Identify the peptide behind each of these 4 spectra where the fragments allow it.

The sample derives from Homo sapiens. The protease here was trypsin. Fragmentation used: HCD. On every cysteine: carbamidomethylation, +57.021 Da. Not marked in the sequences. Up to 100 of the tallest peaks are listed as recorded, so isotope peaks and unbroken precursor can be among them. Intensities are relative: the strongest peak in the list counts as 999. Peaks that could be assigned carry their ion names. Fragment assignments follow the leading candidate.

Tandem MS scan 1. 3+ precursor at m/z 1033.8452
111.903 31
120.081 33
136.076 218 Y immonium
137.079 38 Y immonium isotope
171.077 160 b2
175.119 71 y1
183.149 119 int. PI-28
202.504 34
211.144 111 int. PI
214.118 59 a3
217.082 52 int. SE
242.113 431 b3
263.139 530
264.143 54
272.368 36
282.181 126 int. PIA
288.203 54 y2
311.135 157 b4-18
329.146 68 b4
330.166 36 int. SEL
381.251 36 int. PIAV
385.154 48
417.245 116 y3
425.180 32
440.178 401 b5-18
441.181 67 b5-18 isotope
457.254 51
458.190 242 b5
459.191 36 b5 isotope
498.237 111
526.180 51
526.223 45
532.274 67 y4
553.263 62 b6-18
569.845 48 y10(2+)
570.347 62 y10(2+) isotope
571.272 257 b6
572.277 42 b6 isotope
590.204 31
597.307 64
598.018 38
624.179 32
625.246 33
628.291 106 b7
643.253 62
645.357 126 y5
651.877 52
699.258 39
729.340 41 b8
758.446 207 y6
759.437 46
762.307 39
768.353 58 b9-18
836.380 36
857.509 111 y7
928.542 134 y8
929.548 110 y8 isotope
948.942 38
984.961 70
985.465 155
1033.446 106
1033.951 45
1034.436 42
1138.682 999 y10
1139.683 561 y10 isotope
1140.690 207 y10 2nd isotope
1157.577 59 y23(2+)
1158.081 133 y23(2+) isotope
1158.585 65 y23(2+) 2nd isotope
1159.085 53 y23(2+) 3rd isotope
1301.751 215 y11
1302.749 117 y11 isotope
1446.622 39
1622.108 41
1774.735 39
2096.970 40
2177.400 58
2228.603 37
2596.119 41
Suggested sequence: (+42.01)-AGASELGTGPGAAGGDGDDSLYPIAVLIDELR
Confidence: near certain, 99%

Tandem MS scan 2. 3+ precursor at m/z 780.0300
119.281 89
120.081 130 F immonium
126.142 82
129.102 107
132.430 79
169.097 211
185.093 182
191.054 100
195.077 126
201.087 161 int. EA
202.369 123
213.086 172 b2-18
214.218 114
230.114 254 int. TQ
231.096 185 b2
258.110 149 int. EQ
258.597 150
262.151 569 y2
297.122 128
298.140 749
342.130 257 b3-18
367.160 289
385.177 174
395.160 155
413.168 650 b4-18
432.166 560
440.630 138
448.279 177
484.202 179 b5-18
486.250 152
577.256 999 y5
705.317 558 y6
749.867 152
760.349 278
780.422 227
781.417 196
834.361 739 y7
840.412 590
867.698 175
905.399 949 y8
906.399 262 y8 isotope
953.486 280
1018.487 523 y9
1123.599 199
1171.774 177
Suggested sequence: ETEAALEFAQ(+0.98)TQLAEQGEESR
Confidence: toss-up, 40%
Lower-ranked matches: ETEAALEFAQTQLAEQGEESR as its M+1 isotope - long shot, 25%; ETEAALEFAQTQ(+0.98)LAEQGEESR - long shot, 20%

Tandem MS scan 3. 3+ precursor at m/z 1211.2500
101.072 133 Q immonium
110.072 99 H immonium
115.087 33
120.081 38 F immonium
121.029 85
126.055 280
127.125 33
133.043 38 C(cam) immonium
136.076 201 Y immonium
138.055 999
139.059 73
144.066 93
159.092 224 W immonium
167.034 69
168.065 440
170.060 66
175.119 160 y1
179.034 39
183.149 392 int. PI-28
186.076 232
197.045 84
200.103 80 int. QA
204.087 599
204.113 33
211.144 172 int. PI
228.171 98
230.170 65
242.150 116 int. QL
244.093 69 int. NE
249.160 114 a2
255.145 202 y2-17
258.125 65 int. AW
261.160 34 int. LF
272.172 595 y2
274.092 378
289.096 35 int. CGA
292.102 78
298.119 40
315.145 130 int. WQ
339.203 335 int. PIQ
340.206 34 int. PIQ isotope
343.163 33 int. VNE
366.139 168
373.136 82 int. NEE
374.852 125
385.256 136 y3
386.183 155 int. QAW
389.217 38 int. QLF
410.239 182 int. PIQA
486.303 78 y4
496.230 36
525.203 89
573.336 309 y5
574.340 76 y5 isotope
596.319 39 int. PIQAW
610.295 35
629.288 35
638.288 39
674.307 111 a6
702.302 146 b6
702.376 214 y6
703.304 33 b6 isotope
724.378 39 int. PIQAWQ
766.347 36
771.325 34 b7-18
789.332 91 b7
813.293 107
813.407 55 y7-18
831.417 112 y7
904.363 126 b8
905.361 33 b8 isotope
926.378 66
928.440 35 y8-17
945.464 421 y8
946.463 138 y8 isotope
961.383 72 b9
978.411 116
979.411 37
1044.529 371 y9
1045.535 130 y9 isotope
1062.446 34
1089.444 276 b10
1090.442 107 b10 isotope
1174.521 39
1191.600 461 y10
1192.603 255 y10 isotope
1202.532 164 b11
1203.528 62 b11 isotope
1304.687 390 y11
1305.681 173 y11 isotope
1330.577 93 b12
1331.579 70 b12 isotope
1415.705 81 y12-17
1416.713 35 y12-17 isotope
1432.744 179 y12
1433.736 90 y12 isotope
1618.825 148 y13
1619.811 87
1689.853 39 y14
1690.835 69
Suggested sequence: YLCGAHSDGQLQEGSPIQAWQLFVNEESTIPR as its M+1 isotope
Confidence: very likely, 90%

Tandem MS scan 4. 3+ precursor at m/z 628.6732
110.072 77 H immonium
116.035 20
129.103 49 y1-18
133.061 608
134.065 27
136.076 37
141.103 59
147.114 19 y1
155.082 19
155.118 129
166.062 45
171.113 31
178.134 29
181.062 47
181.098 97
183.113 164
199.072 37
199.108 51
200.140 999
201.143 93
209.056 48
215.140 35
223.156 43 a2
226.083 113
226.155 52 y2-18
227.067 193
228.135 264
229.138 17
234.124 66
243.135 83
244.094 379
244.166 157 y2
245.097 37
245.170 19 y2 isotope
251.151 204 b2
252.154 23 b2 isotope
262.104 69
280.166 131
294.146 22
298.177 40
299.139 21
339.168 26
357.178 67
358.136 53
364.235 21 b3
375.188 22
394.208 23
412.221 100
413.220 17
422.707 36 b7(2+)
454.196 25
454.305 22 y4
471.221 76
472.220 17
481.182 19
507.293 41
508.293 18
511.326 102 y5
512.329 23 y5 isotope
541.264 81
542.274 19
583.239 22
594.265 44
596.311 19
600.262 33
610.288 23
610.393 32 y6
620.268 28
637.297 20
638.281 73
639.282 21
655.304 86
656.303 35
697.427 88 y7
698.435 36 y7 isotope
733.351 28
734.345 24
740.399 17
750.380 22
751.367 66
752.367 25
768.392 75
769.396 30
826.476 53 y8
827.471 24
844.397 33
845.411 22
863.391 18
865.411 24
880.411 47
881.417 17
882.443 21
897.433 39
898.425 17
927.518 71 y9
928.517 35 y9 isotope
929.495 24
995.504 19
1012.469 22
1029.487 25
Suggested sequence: LHINHNN(+0.98)LTESVGPLPK
Confidence: toss-up, 45%
Lower-ranked matches: LHINHN(+0.98)NLTESVGPLPK - toss-up, 45%; LHIN(+0.98)HNNLTESVGPLPK - long shot, 5%
Localization is not certain.